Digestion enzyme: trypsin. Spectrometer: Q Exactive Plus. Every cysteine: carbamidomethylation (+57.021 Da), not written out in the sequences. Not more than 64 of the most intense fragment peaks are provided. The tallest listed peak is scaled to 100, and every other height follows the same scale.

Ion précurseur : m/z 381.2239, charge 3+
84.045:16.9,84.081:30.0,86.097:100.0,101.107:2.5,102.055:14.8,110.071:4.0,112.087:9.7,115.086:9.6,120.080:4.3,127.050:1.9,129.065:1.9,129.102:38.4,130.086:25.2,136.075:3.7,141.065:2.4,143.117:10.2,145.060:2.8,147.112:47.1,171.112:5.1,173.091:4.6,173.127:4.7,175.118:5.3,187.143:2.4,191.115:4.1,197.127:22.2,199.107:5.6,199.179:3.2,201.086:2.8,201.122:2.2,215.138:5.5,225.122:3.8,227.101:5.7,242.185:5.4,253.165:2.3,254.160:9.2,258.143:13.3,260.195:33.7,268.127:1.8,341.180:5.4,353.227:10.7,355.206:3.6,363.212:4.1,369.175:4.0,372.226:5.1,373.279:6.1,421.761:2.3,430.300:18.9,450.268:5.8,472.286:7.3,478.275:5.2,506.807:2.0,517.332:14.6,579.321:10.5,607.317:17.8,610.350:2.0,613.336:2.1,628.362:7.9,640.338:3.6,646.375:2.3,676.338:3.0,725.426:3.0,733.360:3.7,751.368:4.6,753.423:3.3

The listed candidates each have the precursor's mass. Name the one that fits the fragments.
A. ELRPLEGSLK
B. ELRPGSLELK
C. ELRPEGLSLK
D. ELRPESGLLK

Candidate D, ELRPESGLLK. Matched b and y ions: 5 for A, 7 for B, 6 for C and 9 for D.

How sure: 0.99
Fragment assignments: 84.045 [E-H2O immonium], 84.081 [K-NH3 immonium], 86.097 [L/I immonium], 101.107 [K immonium], 102.055 [a(1)], 112.087 [R-NH3 immonium], 127.050 [int SG-H2O], 129.102 [y(1)-H2O], 130.086 [y(1)-NH3], 143.117 [int GL-CO], 145.060 [int SG], 147.112 [y(1)], 171.112 [int GL], 187.143 [y(3)²⁺], 191.115 [b(3)-H2O²⁺], 199.107 [int PE-CO], 215.138 [a(2)], 225.122 [b(2)-H2O], 227.101 [int PE], 242.185 [y(2)-H2O], 254.160 [int RP], 258.143 [int SGL], 260.195 [y(2)], 363.212 [y(7)-H2O²⁺], 373.279 [y(3)], 430.300 [y(4)], 450.268 [y(8)²⁺], 478.275 [b(4)-H2O], 506.807 [y(9)²⁺], 517.332 [y(5)], 607.317 [b(5)-H2O], 628.362 [y(6)-H2O], 646.375 [y(6)], 751.368 [b(7)-H2O]